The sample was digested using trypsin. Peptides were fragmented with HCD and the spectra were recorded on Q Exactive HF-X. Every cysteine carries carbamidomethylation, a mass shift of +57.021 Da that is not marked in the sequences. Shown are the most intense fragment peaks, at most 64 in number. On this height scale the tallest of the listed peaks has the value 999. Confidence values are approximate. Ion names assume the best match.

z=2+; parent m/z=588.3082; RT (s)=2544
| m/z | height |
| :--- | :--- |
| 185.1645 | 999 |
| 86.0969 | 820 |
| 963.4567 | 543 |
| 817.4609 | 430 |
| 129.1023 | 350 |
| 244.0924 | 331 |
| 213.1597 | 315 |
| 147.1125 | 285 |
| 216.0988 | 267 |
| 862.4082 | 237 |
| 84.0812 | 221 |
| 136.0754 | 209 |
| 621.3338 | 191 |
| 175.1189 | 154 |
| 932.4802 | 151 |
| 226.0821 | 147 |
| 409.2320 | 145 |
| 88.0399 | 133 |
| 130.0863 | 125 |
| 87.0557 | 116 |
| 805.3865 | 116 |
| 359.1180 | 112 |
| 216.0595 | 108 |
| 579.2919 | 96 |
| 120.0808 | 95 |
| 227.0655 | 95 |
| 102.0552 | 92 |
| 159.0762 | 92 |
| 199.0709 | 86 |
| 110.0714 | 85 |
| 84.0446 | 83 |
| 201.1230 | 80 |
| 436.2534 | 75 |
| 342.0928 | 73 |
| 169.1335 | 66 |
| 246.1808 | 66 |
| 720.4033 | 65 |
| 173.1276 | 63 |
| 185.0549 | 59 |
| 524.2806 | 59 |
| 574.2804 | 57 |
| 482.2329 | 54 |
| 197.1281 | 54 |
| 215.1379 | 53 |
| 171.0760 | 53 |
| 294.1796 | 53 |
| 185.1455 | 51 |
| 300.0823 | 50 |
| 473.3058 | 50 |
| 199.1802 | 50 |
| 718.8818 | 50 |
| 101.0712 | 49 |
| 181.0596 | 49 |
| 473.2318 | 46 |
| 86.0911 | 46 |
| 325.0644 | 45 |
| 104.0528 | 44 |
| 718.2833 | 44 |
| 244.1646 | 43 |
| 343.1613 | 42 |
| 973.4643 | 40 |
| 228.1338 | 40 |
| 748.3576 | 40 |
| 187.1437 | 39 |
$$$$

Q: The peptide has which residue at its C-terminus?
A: It is lysine (K).

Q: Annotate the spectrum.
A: 147.11 y1 +K, 246.18 y2 +V, 473.31 y4 +NL, 805.39 y7 +GCD, 862.41 y8 +G, 963.46 y9 +T, 482.23 y9++, 213.16 b2 +LV, 129.10 y1-H2O, 130.09 y1-NH3, 185.16 a2, 159.08 internal TG, 173.13 internal VT-CO, 201.12 internal VT, 216.10 internal TGG, 228.13 internal NL, 343.16 internal DNL, 84.08 imm. K-NH3, 86.10 imm. L/I, 87.06 imm. N, 88.04 imm. D

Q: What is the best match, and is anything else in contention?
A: LVTGGCDNLVK - 0.99

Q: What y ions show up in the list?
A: y1, y2, y4, y7, y8 and y9.